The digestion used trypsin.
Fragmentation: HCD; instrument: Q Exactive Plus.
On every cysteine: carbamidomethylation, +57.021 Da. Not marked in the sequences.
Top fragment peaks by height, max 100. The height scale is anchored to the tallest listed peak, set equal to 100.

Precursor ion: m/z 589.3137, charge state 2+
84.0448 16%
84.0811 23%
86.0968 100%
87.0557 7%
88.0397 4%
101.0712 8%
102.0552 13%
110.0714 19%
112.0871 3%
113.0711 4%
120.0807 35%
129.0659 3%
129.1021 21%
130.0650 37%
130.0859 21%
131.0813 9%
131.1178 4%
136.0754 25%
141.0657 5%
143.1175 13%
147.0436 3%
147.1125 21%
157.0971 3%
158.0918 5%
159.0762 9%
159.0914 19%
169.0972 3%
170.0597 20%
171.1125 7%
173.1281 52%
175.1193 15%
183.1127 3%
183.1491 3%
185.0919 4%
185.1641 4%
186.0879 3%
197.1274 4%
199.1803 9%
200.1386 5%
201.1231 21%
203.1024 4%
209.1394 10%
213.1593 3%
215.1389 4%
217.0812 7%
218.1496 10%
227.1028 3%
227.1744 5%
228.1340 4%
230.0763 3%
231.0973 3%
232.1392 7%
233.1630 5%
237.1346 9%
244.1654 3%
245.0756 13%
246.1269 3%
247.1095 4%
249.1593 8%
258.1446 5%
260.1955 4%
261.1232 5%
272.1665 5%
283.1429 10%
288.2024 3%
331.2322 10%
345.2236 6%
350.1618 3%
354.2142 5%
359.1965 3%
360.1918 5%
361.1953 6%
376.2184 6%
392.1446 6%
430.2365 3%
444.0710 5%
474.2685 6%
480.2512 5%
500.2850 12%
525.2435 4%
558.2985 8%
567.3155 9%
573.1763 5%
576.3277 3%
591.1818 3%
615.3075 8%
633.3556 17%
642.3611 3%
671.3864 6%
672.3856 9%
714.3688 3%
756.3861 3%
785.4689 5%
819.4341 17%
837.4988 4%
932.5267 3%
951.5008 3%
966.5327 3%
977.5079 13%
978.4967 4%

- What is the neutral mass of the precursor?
  Take the m/z, subtract 1.00728, multiply what remains by 2, and you get 1176.613 Da.

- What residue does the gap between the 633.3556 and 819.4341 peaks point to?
  Gap: 186.0785 | Match: tryptophan (W) | Residue mass: 186.0793

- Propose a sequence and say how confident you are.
  SLGTWGSLSAAK (near certain, 99%)

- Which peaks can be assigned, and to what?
  84.08 (imm K-NH3), 86.10 (imm L/I), 129.10 (y1-H2O), 130.09 (y1-NH3), 147.11 (y1), 159.09 (imm W), 173.13 (a2), 183.11 (b2-H2O), 200.14 (y2-H2O), 201.12 (b2), 218.15 (y2), 258.14 (b3), 376.22 (y4), 480.25 (y10-H2O^2), 633.36 (y7), 819.43 (y8), 977.51 (y10)

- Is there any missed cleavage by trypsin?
  There are none.

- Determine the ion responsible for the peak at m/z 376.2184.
  That peak, m/z 376.2184, is y4: the last 4 residues (SAAK), charge 1+.

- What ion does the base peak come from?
  For m/z 86.0968, the assignment is imm L/I: the immonium ion of leucine or isoleucine.

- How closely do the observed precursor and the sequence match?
  That is an error of -0.9 ppm, since the calculated m/z is 589.3142.